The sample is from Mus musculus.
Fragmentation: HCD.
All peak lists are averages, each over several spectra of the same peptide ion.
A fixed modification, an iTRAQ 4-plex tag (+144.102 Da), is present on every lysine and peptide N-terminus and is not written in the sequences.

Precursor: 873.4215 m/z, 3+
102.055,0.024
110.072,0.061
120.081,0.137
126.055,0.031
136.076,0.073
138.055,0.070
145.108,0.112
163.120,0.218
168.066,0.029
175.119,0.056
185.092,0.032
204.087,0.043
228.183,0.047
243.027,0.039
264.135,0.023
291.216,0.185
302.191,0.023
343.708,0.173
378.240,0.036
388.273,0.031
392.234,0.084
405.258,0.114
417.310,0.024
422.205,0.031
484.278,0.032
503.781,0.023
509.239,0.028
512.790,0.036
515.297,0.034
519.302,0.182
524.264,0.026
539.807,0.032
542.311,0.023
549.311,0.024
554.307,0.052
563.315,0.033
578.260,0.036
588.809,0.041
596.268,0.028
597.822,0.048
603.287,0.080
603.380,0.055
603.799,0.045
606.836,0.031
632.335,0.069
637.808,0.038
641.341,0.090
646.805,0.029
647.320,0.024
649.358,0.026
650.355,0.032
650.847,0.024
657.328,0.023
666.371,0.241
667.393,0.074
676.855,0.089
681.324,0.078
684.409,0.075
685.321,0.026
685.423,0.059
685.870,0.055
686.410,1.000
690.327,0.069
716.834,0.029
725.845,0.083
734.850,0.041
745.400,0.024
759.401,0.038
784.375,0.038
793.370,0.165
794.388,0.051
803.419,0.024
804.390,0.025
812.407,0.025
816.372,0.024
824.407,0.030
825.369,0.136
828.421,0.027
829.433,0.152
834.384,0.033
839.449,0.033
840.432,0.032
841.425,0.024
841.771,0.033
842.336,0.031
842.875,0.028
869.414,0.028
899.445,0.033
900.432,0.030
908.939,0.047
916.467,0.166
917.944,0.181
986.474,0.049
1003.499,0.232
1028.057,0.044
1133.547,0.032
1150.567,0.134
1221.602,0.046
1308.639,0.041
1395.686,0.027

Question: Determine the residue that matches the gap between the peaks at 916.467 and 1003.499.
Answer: A gap of 87.032 fits serine (S), residue mass 87.032.

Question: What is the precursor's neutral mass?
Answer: The expression (m/z − 1.00728) × 3 evaluates to 2617.243 Da.

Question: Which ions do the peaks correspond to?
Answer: y1 291.216; y2 405.258; y3 519.302; y4 666.371; y5 829.433; y6 916.467; y7 1003.499; y8 1150.567; y9 1221.602; y10 1308.639; y15++ 869.414; y16++ 917.944; b1 417.310; b3++ 302.191; b12++ 734.850; y5-NH3 812.407; y6-NH3 899.445; y7-NH3 986.474; y8-NH3 1133.547; y16-H2O++ 908.939; b4-H3PO4 686.410; b4-H3PO4++ 343.708; b5-H3PO4++ 392.234; b7-H3PO4++ 484.278; b7-H2O++ 524.264; b8-H3PO4++ 512.790; b9-H3PO4++ 563.315; b10-H2O++ 646.805; b11-H2O++ 690.327; b12-H3PO4++ 685.870; b12-H2O++ 725.845; b13-H3PO4++ 759.401; int PS 185.092; Imm-E 102.055; Imm-F 120.081; Imm-Y 136.076; tag ion 145.108

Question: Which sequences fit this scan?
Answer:
1) KGET(ph)PPSGTSSAFSSYFNNK 99%